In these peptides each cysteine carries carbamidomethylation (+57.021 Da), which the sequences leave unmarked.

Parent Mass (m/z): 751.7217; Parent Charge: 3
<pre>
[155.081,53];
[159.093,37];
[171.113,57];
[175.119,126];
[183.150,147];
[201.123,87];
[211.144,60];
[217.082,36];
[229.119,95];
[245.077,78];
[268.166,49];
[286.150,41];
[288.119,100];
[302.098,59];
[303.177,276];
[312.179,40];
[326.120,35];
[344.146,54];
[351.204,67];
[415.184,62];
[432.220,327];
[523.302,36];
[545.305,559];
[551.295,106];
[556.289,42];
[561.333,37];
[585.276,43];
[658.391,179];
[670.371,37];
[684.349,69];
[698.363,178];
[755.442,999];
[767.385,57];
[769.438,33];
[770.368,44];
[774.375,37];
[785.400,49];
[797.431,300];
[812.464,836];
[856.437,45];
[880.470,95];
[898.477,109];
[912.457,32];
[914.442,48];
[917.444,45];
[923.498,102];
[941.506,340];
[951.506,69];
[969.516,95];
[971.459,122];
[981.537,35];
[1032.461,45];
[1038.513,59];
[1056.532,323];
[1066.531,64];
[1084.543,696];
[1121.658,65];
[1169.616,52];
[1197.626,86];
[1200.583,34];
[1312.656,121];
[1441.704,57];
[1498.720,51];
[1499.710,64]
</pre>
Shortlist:
1. IGATAHFVTADLDEGPIIEQR - almost certain
Modified residues: none
Molecular formula: C99H157N27O33
Calculated monoisotopic mass: 2252.1437 Da
Precursor error: -0.2 ppm
Backbone bonds with an ion: 16 of 20
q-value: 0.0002
Organism: Verticillium dahliae
Observed mass: 2252.143 Da
Specificity: one end was not made by the enzyme
Assignments:
<pre>
[155.081,53] (internal GP);
[159.093,37] (unassigned);
[171.113,57] (b2);
[175.119,126] (y1);
[183.150,147] (internal PI-CO);
[201.123,87] (internal VT);
[211.144,60] (internal PI);
[217.082,36] (internal DE-CO);
[229.119,95] (internal DL);
[245.077,78] (internal DE);
[268.166,49] (internal GPI);
[286.150,41] (y2-NH3);
[288.119,100] (internal TAD);
[302.098,59] (internal DEG);
[303.177,276] (y2);
[312.179,40] (unassigned);
[326.120,35] (unassigned);
[344.146,54] (internal DLD);
[351.204,67] (unassigned);
[415.184,62] (internal ADLD);
[432.220,327] (y3);
[523.302,36] (a6);
[545.305,559] (y4);
[551.295,106] (b6);
[556.289,42] (unassigned);
[561.333,37] (unassigned);
[585.276,43] (unassigned);
[658.391,179] (y5);
[670.371,37] (a7);
[684.349,69] (unassigned);
[698.363,178] (b7);
[755.442,999] (y6);
[767.385,57] (unassigned);
[769.438,33] (a8);
[770.368,44] (unassigned);
[774.375,37] (unassigned);
[785.400,49] (unassigned);
[797.431,300] (b8);
[812.464,836] (y7);
[856.437,45] (unassigned);
[880.470,95] (b9-H2O);
[898.477,109] (b9);
[912.457,32] (unassigned);
[914.442,48] (unassigned);
[917.444,45] (unassigned);
[923.498,102] (y8-H2O);
[941.506,340] (y8);
[951.506,69] (b10-H2O);
[969.516,95] (b10);
[971.459,122] (unassigned);
[981.537,35] (unassigned);
[1032.461,45] (unassigned);
[1038.513,59] (y9-H2O);
[1056.532,323] (y9);
[1066.531,64] (b11-H2O);
[1084.543,696] (b11);
[1121.658,65] (unassigned);
[1169.616,52] (y10);
[1197.626,86] (b12);
[1200.583,34] (unassigned);
[1312.656,121] (b13);
[1441.704,57] (b14);
[1498.720,51] (b15);
[1499.710,64] (b15 isotope)
</pre>

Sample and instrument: This sample is of Verticillium dahliae JR2 origin. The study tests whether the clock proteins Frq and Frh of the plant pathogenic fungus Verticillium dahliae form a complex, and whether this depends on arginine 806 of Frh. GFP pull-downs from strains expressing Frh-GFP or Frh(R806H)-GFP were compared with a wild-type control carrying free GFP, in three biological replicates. Sample conditions: strain: JR2; material: mycelium; medium: simulated xylem medium; time: 2 days; extract: GFP pull-down eluate. Proteins were digested with trypsin. Instrument | Q Exactive HF. Peaks come from MaxQuant's processed lists, in which most multiply charged fragments are given as 1+.